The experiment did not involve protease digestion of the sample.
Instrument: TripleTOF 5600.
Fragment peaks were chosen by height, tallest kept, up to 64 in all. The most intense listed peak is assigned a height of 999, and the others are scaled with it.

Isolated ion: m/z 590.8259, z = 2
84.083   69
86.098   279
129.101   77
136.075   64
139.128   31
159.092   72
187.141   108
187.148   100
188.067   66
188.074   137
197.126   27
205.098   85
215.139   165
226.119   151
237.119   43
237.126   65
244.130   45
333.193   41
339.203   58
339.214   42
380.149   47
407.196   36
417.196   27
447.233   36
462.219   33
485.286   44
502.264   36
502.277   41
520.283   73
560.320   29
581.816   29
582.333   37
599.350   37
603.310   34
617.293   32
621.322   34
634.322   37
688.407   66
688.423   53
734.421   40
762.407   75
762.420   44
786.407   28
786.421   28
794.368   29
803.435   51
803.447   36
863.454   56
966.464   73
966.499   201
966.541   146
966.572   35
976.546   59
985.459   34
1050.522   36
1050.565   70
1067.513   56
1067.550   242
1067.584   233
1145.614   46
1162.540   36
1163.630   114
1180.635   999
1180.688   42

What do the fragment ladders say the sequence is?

The neutral mass calculated from the precursor m/z 590.8259 and charge 2+ is 1179.637 Da.

Reading from the C-terminal end, the y series starts at water plus a proton (19.018):
y1 205.098: +186.080 = W
y2 333.193: +128.095 = K
y3 447.233: +114.040 = N
y4 560.320: +113.087 = L/I
y5 688.407: +128.087 = K
y6 803.447: +115.040 = D
y7 966.499: +163.052 = Y
y8 1067.550: +101.051 = T
Remaining mass between the last y ion and MH+: 113.09 = L/I

The b ladder begins at 1.007 (a proton) and is read from the N-terminus:
b2 215.139: +214.132 = maybe L/I + T; order not shown
b(n) 621.322: +406.183 = a gap of unknown composition
b(n) 734.421: +113.099 = L/I
b(n) 976.546: +242.125 = maybe E + L/I, or K + N; order not shown
Interval from the last b ion to the full peptide (MH+ less H2O): 186.09 = W

With a calculated mass of 1179.629 Da, ITYDKLNKW is the matched peptide. The mass differences alone cannot distinguish L from I.

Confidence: 0.99
Interpreted peaks:
L/I immonium 86.098
Y immonium 136.075
W immonium 159.092
a_2 187.141
b_2-H2O 197.126
y_1 205.098
b_2 215.139
y_2 333.193
y_3 447.233
y_4 560.320
precursor-H2O^2 581.816
b_5-H2O 603.310
b_5 621.322
y_5 688.407
b_6 734.421
y_6-NH3 786.421
y_6 803.447
y_7 966.499
b_8 976.546
y_8-NH3 1050.522
y_8 1067.550
precursor 1180.635